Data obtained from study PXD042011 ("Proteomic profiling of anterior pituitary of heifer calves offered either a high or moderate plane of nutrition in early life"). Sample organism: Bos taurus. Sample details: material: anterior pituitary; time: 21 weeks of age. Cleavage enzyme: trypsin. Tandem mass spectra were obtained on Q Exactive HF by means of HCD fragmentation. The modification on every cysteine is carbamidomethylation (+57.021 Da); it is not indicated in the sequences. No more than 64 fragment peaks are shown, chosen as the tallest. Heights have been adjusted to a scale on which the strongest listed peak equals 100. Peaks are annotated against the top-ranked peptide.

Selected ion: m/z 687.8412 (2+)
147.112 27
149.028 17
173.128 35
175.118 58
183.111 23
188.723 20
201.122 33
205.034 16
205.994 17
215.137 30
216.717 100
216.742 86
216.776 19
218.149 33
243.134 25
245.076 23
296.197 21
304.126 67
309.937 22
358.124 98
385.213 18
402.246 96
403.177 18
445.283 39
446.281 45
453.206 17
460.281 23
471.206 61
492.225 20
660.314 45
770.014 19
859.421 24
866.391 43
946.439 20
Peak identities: y1 +K at 147.11; y4 +SEE at 492.23; y6 +PA at 660.31; y10 at 946.44; b2 +VT at 201.12; b2-H2O at 183.11; b3-H2O at 296.20; a2 at 173.13
Potential peptides:
1. VTLDSGAAPASEEK (confidence 90%)
Elemental formula: C57H95N15O24
Precursor mass error: +0.3 ppm
Explained intensity: 18%
From protein: Eukaryotic translation initiation factor 5B (EIF5B, F1N6Y7)
Location: 286-299
Organism: Bos taurus